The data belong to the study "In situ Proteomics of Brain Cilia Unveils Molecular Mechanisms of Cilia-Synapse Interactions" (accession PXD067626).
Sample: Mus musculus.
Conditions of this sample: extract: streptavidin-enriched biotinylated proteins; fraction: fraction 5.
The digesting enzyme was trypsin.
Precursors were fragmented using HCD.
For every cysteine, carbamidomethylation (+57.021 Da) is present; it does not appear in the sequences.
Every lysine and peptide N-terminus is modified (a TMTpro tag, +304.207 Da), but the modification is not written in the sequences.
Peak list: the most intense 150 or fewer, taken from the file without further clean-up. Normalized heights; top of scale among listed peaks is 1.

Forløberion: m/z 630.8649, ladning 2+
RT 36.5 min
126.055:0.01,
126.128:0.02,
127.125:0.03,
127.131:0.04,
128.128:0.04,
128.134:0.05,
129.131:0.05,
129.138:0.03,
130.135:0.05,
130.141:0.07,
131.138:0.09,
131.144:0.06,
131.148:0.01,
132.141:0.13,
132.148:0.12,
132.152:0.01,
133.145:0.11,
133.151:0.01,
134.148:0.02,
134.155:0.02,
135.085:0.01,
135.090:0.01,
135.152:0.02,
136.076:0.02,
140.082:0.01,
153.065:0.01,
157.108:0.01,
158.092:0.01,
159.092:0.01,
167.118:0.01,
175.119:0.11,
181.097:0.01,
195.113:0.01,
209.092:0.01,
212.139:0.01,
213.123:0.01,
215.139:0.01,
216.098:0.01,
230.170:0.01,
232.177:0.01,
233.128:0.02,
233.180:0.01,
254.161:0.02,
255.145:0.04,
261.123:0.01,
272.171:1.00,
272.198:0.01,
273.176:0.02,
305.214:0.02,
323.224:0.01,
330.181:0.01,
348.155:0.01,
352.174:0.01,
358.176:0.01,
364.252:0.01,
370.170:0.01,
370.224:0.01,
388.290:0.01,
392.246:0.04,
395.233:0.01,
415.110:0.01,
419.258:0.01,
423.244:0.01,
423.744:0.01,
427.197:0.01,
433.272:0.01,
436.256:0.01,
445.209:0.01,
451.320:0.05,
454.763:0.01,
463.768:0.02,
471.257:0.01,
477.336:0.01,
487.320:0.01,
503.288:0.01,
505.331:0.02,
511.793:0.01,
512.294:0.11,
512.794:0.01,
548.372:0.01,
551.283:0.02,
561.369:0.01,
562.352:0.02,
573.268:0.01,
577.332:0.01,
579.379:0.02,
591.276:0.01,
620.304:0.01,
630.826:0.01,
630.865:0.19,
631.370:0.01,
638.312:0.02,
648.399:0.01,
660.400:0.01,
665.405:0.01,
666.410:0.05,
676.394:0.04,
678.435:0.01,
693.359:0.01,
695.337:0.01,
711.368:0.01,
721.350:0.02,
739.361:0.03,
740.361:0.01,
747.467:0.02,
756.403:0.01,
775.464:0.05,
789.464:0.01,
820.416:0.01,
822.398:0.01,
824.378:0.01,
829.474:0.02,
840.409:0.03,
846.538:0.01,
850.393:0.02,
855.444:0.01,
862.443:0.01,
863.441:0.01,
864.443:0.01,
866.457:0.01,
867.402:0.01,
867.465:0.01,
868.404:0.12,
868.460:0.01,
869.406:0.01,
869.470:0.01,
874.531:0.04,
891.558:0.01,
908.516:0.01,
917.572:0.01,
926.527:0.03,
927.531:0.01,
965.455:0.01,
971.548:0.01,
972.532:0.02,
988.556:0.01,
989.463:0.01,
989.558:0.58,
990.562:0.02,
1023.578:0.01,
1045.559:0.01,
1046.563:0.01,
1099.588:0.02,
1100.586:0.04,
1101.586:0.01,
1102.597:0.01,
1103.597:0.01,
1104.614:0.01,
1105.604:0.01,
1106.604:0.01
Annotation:
y1 +R	175.119
y2 +P	272.171
y7	756.403
b1 +S	392.246
b2 +L	505.331
b3 +G	562.352
b4 +N	676.394
b5 +V	775.464
b6 +V	874.531
b7 +D	989.558
y1-H2O	157.108
y1-NH3	158.092
y2-H2O	254.161
y2-NH3	255.145
y3-NH3	370.170
b2-H2O	487.320
b7-H2O	971.548
b7-NH3	972.532
a1	364.252
a2	477.336
a4	648.399
a5	747.467
a6	846.538
parent++	630.865
whole tag	305.214
reporter ion	126.128
reporter ion	127.125
reporter ion	127.131
reporter ion	128.128
reporter ion	128.134
reporter ion	129.131
reporter ion	129.138
reporter ion	130.135
reporter ion	130.141
reporter ion	131.138
reporter ion	131.144
reporter ion	131.148
reporter ion	132.141
reporter ion	132.148
reporter ion	132.152
reporter ion	133.145
reporter ion	133.151
reporter ion	134.148
reporter ion	134.155
reporter ion	135.152
y2 isotope	273.176
parent++ isotope	631.370
b7 isotope	990.562
Plausible peptides:
1. SLGNVVDPR | 99%
Mods: only the fixed ones
Chemical formula: C48[13C]7H94N14[15N]2O17
Monoisotopic mass: 1259.7158 Da
Mass error: -0.5 ppm
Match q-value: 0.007
Source protein: Methionine--tRNA ligase, mitochondrial (Mars2, Q499X9)
Position in protein: 344-352
Organism: Mus musculus
Order not shown by the fragments: none